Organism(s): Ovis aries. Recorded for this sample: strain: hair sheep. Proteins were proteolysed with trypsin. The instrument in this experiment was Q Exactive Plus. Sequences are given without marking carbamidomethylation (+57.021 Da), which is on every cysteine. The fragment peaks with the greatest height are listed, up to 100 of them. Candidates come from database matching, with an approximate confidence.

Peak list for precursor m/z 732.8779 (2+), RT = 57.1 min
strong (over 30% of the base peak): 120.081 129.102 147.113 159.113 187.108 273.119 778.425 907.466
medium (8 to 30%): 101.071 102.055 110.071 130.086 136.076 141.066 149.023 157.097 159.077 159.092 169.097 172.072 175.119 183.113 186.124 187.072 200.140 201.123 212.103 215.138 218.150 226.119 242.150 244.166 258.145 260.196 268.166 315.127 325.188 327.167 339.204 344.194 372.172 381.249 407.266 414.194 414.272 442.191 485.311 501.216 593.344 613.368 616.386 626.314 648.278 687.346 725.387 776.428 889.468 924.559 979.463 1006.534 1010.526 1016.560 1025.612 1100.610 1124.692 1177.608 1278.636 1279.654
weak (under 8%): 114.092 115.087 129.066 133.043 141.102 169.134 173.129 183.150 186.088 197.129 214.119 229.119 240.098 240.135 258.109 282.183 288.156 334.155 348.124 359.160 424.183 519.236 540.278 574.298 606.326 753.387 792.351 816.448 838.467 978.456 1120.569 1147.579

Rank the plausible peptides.
SVTGNVEGQWFLK (0.99)

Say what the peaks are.
101.071 → imm Q
102.055 → imm E
120.081 → imm F
129.102 → y1-H2O
130.086 → y1-NH3
147.113 → y1
159.092 → imm W
159.113 → a2
169.097 → b2-H2O
187.108 → b2
240.135 → int VTG-H2O
258.145 → int VTG
260.196 → y2
273.119 → int TGN
288.156 → b3
327.167 → b4-H2O
407.266 → y3
442.191 → b5-NH3
519.236 → int GQWF
540.278 → b6-H2O
593.344 → y4
778.425 → y6
907.466 → y7
1006.534 → y8
1120.569 → y9
1177.608 → y10
1278.636 → y11